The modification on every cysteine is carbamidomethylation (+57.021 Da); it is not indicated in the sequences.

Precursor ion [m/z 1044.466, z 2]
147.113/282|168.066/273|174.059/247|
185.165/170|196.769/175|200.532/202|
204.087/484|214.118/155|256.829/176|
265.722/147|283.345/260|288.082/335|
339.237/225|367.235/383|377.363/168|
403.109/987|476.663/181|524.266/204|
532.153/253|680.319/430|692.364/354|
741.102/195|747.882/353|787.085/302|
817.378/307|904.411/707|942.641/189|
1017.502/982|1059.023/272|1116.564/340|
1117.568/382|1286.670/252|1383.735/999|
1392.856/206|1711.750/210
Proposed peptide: (+42.01)-MDDGDEPGLVLSHNTSSGSK (prob. 90%)
Mods: acetylation on the N-terminus
Calculated mass: 2086.9113 Da
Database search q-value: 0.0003
Protein: RING-box protein 2 (rnf7, A0A8C4GGR5)
Protein positions: 2-21
Species: Dicentrarchus labrax
Precursor neutral mass: 2086.917 Da
Fragment matches:
147.11 → y1
174.06 → b1
288.08 → internal DDG
367.24 → internal PGLV
403.11 → internal DDGD
680.32 → y7
692.36 → y14^2+
747.88 → y15-18^2+
817.38 → y8
904.41 → y9
1017.50 → y10
1116.56 → y11
1117.57 → y11 iso1
1286.67 → y13
1383.74 → y14

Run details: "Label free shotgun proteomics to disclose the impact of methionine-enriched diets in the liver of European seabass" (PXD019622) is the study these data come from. Species of origin: Dicentrarchus labrax. Recorded for this sample: material: liver; time: 85 days of feeding. Peptides were produced with trypsin as the protease. MS/MS acquired on Q Exactive.